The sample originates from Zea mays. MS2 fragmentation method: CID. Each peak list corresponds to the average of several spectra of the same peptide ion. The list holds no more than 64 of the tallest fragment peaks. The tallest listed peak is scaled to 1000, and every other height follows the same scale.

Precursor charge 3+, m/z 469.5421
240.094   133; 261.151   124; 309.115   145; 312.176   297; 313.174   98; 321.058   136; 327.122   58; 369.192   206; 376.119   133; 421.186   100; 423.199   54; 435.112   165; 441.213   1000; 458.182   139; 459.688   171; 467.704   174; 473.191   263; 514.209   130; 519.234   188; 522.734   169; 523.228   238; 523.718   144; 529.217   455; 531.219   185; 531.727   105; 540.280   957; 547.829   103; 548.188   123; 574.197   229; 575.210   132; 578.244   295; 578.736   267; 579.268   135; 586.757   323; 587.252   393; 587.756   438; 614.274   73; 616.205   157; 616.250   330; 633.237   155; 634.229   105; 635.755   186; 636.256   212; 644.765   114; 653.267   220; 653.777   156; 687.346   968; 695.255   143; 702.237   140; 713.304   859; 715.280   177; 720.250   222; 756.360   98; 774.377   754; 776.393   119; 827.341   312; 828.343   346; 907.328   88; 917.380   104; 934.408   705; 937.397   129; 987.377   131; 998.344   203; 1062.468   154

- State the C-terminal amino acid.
  Arginine (R).

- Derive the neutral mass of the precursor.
  Neutral mass: 1405.604 Da; formula: (m/z − 1.00728) × 3.

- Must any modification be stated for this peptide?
  Yes, it is modified: carbamidomethylation on C5.

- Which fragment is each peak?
  312.176 y2 +HR
441.213 y3 +E
540.280 y4 +V
687.346 y5 +F
774.377 y6 +S
934.408 y7 +C[+57.0215]
467.704 y7^2
1062.468 y8 +Q
531.727 y8^2
653.267 y10^2 +DQ
473.191 b4
720.250 b6 +C[+57.0215]S
423.199 y3-H2O
756.360 y6-H2O
917.380 y7-NH3
522.734 y8-H2O^2
523.228 y8-NH3^2
586.757 y9-H2O^2
587.252 y9-NH3^2
644.765 y10-NH3^2
327.122 b3-H2O
702.237 b6-H2O
376.119 int. QC[+57.0215]S
313.174 y2 isotope
587.756 y9-NH3^2 isotope
653.777 y10^2 isotope

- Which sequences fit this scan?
  - TDQQC[+57.0215]SFVEHR, probability 99%

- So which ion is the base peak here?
  The m/z 441.213 peak is y3, meaning the last 3 residues (EHR), charge 1+.

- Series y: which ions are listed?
  y2, y3, y4, y5, y6, y7, y8 and y10.

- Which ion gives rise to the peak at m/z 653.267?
  You are looking at y10^2 at m/z 653.267, which corresponds to the last 10 residues (DQQCSFVEHR), charge 2+.

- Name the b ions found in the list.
  b4 and b6.